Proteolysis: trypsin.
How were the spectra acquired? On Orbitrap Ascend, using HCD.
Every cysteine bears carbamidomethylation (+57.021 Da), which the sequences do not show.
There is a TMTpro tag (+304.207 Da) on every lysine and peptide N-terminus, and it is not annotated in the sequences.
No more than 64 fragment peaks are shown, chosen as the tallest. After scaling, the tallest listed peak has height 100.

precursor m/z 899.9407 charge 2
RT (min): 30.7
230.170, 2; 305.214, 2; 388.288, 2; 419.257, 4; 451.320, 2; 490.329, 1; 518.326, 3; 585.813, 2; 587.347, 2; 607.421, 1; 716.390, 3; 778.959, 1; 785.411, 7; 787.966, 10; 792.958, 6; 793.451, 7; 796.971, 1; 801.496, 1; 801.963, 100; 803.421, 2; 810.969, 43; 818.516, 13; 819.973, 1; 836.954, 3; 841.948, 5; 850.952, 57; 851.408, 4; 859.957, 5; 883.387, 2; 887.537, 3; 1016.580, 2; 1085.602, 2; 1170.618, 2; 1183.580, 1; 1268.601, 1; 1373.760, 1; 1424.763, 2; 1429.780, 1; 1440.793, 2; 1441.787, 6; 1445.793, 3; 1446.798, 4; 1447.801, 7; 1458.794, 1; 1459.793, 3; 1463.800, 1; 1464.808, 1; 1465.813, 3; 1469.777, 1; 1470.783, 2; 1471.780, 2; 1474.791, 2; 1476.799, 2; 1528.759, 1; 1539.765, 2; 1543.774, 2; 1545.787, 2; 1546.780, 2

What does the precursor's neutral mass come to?
1797.867 Da, obtained as 2 × (m/z − 1.00728).

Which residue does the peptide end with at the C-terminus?
It is lysine (K).

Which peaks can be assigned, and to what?
451.320 → y(1) +K
607.421 → y(2) +R
818.516 → y(4) +PN
419.257 → b(1) +N
518.326 → b(2) +V
801.496 → y(4)-NH3
887.537 → y(5)-H3PO4
1016.580 → y(6)-H3PO4
1183.580 → y(7)-H3PO4
587.347 → b(3)-H3PO4
716.390 → b(4)-H3PO4
883.387 → b(5)-H3PO4
490.329 → a(2)
850.952 → prec-H3PO4(2+)
305.214 → whole tag

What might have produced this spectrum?
NVS(ph)ES(ph)PNRK, probability 99%

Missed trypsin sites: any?
Cleavage did not occur after R8; the total is 1.